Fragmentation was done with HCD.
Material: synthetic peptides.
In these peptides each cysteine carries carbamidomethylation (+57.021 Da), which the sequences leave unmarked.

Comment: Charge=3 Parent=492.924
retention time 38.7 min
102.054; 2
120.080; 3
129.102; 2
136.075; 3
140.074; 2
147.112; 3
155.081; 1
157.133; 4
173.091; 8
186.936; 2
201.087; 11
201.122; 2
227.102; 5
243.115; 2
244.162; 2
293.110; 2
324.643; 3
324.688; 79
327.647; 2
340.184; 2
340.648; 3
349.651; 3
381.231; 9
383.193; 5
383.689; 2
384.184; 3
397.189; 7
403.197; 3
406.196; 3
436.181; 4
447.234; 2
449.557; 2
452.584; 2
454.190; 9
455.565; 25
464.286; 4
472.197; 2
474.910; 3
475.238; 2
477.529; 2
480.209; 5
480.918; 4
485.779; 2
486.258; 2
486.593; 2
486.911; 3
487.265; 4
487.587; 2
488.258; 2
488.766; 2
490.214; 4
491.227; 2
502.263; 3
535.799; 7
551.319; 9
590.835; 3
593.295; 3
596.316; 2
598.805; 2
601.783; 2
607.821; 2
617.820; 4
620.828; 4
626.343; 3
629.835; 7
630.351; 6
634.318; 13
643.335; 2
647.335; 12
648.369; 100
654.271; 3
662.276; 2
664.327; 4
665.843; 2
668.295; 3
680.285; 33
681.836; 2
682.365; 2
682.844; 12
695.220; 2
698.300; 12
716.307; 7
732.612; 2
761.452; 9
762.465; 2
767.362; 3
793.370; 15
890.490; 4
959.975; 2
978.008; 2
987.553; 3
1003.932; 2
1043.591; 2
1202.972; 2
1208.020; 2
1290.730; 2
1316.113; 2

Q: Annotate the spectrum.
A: 147.112 (y1 +K), 464.286 (y4 +FAV), 551.319 (y5 +S), 648.369 (y6 +P), 324.688 (y6++), 761.452 (y7 +L), 381.231 (y7++), 890.490 (y8 +E), 987.553 (y9 +P), 201.087 (b2 +AE), 490.214 (b5 +STT), 716.307 (b7 +PE), 129.102 (y1-H2O), 630.351 (y6-H2O), 535.799 (y10-H2O++), 629.835 (y12-H2O++), 472.197 (b5-H2O), 698.300 (b7-H2O), 173.091 (a2), 486.911 (precursor-H2O+++), 227.102 (int PE), 340.184 (int PEL), 403.197 (int PSFA), 502.263 (int PSFAV), 102.054 (imm E), 120.080 (imm F)

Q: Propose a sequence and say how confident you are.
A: AESTTPELPSFAVK - confident, 99%